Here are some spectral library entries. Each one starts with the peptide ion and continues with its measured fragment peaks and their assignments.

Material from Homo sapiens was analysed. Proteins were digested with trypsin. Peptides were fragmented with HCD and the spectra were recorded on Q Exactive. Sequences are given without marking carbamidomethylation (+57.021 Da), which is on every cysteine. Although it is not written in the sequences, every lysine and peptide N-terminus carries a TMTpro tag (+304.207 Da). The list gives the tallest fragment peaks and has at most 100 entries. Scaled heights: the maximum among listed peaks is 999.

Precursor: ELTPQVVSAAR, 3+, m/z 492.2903
101.071	207	Imm-Q
102.055	69	Imm-E
110.072	167	?
112.087	49	Imm-R-17
114.067	43	?
115.087	460	?
116.071	68	?
120.081	106	?
136.076	82	?
146.081	48	?
152.107	33	?
155.082	132	?
158.093	149	y1-17
159.077	54	int. SA
161.808	36	?
169.098	39	int. VS-18
171.149	81	int. VV-28
173.129	37	?
175.119	391	y1
181.097	31	?
183.113	46	?
187.108	34	int. VS
197.129	47	?
198.124	143	int. PQ-28
199.145	44	int. VV
200.140	36	int. QV-28
201.123	53	?
226.119	581	int. PQ
228.135	35	int. QV
229.129	144	y2-17
230.114	50	int. SAA
230.170	133	?
232.177	30	?
233.180	42	?
240.134	60	int. VSA-18
240.171	340	?
246.156	43	y2
258.145	37	int. VSA
261.124	34	?
268.166	304	?
278.160	31	?
280.166	64	?
290.081	94	?
300.166	69	y3-17
300.181	33	?
301.695	43	?
305.214	210	whole tag
317.193	74	y3
323.225	35	?
325.187	120	int. PQV
337.187	88	?
338.719	46	?
350.222	103	?
387.199	79	y4-17
388.288	35	?
397.209	38	?
403.165	41	?
404.226	442	y4
406.262	134	a1
414.240	36	y8(2+)
428.196	157	?
433.252	39	?
434.257	999	b1
440.299	45	?
451.286	31	?
451.320	435	?
466.230	94	?
483.341	31	?
486.269	33	y5-17
503.294	671	y5
515.352	36	?
519.347	157	a2
521.272	30	?
522.357	106	?
546.339	36	?
547.342	672	b2
555.325	426	?
557.239	164	?
562.352	35	?
572.351	99	?
579.379	219	?
580.361	191	?
602.362	694	y6
604.362	186	?
620.395	123	a3
630.379	244	b3-18
647.385	43	?
648.389	659	b3
655.387	44	?
676.432	131	?
679.433	59	?
683.384	340	?
713.395	244	y7-17
730.421	264	y7
761.379	33	?
768.473	151	?
796.469	48	?
826.457	49	?
827.473	274	y8
873.499	85	b5
Probability correct: 99%

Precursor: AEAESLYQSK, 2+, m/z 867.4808
101.071	34	Imm-Q
110.071	60	?
136.076	159	Imm-Y
161.809	27	?
173.149	122	?
175.156	26	?
176.160	60	?
178.166	41	?
179.170	60	?
201.087	47	int. EA
201.123	26	int. SL
230.170	781	?
232.176	131	?
233.180	252	?
248.193	46	?
292.129	49	int. YQ
304.230	29	?
305.214	536	whole tag
309.187	42	?
330.129	29	int. EAE
345.176	48	?
348.256	290	a1
375.248	34	?
376.251	783	b1
380.225	29	?
383.235	42	?
384.233	48	?
388.287	170	?
399.151	43	?
420.220	45	?
450.317	44	?
451.319	551	y1
477.299	151	a2
495.266	33	?
504.293	28	?
505.293	749	b2
512.235	34	?
525.267	26	?
537.348	52	?
538.351	896	y2
548.335	90	a3
575.329	28	?
576.330	481	b3
600.310	36	?
648.399	95	y3-18
649.383	187	y3-17
666.410	475	y3
672.347	32	?
675.357	59	?
677.378	189	a4
704.370	52	?
705.372	800	b4
764.409	144	a5
774.394	270	b5-18
787.440	27	?
791.404	61	?
792.404	999	b5
794.432	35	?
800.429	26	?
811.462	27	y4-18
812.451	26	y4-17
828.474	41	?
829.472	613	y4
858.480	58	parent-18(2+)
858.971	27	parent-17(2+)
874.474	36	?
875.473	63	?
877.493	248	a6
887.478	367	b6-18
904.488	35	?
905.488	672	b6
942.557	165	y5
1029.589	262	y6
1040.559	115	a7
1050.540	33	b7-18
1067.558	36	?
1068.551	452	b7
1085.577	105	?
1158.632	98	y7
1168.620	59	a8
1196.610	297	b8
1229.670	101	y8
1265.632	38	b9-18
1283.642	71	b9
1301.656	62	?
1350.671	33	?
1358.711	71	y9
1425.715	30	?
1429.748	71	?
1501.778	27	?
1504.789	68	?
1555.807	43	?
1558.801	57	?
1561.817	89	?
1572.821	144	?
1573.818	197	?
1575.829	181	?
1576.829	248	?
1578.838	309	?
1579.838	420	?
Probability correct: 99%

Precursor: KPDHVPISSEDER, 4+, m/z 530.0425
102.055	28	Imm-E
103.604	15	?
104.071	29	?
110.072	790	Imm-H
112.087	18	Imm-R-17
113.071	17	?
115.087	22	?
116.071	40	?
120.081	75	?
122.081	30	?
136.076	27	?
156.077	16	?
158.092	29	y1-17
166.087	15	?
175.072	16	int. SS
175.119	187	y1
179.170	16	?
183.149	348	int. PI-28
196.097	29	?
209.140	23	?
210.113	35	?
211.144	79	int. PI
213.087	24	int. PD
217.082	18	int. SE
225.098	20	?
230.170	23	?
233.180	53	?
236.067	22	?
245.077	27	int. ED
254.183	13	?
269.124	25	?
286.151	19	y2-18
287.135	23	y2-17
298.176	27	int. PIS
303.145	47	?
304.161	439	y2
305.214	81	whole tag
322.242	22	?
323.225	26	?
347.555	15	?
350.146	33	int. PDH
353.559	92	?
355.265	26	?
362.890	66	b4(3+)
368.761	23	?
369.262	183	b1(2+)
388.288	36	?
392.247	15	?
402.163	21	y3-17
404.146	34	?
419.144	17	int. SSED
419.189	52	y3
426.302	41	?
430.126	22	?
433.274	100	?
434.254	26	?
439.310	46	?
448.137	16	?
449.266	23	?
451.320	63	?
463.262	26	?
466.719	15	y8(2+)
468.278	14	?
474.801	102	?
475.302	999	b3(2+)
485.768	14	?
499.842	14	?
521.838	18	?
532.342	42	?
534.825	17	b4-18(2+)
543.331	32	?
543.831	335	b4(2+)
550.389	20	?
562.316	14	?
576.381	154	?
579.367	49	?
580.327	22	?
593.364	32	b5(2+)
601.363	14	?
604.374	22	?
612.299	90	?
619.375	36	?
629.279	18	int. PISSED
635.263	60	y5
704.286	19	y6-18
705.272	14	y6-17
722.296	425	y6
729.399	16	?
737.519	32	b1
787.458	13	?
788.461	187	?
816.454	16	?
817.367	16	y7-18
835.380	141	y7
897.525	63	?
914.417	25	y8-18
925.520	109	?
932.433	359	y8
996.595	36	?
1024.583	16	?
Probability correct: 99%